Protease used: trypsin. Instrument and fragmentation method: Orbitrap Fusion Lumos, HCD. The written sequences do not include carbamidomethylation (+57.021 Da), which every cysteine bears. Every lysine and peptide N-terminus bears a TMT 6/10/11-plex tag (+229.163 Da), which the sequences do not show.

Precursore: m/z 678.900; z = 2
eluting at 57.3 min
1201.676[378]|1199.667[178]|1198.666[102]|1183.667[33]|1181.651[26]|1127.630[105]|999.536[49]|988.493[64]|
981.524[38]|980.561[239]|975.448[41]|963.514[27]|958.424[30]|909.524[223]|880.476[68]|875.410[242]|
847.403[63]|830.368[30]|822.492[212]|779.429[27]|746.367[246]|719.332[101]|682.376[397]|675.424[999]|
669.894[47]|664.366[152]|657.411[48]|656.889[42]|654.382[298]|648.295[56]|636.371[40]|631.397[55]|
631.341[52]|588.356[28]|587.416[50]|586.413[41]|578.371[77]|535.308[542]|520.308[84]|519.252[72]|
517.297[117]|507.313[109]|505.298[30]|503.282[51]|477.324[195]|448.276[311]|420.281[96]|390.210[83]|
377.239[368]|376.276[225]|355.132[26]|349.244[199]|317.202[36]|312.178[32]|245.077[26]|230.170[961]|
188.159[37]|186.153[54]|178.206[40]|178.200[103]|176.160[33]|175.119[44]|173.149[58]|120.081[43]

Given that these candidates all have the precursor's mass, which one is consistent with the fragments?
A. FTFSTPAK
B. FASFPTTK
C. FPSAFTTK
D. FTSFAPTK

Option B, FASFPTTK. The b and y ions that match come to 4 for A, 14 for B, 8 for C and 6 for D.

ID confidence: confident, 99%
Ion assignments: 120.081: immonium F | 230.170: tag ion | 349.244: a1 | 376.276: y1 | 377.239: b1 | 420.281: a2 | 448.276: b2 | 477.324: y2 | 507.313: a3 | 517.297: b3-H2O | 535.308: b3 | 578.371: y3 | 654.382: a4 | 657.411: y4-H2O | 664.366: b4-H2O | 669.894: p-H2O++ | 675.424: y4 | 682.376: b4 | 779.429: b5 | 822.492: y5 | 880.476: b6 | 909.524: y6 | 963.514: b7-H2O | 980.561: y7 | 981.524: b7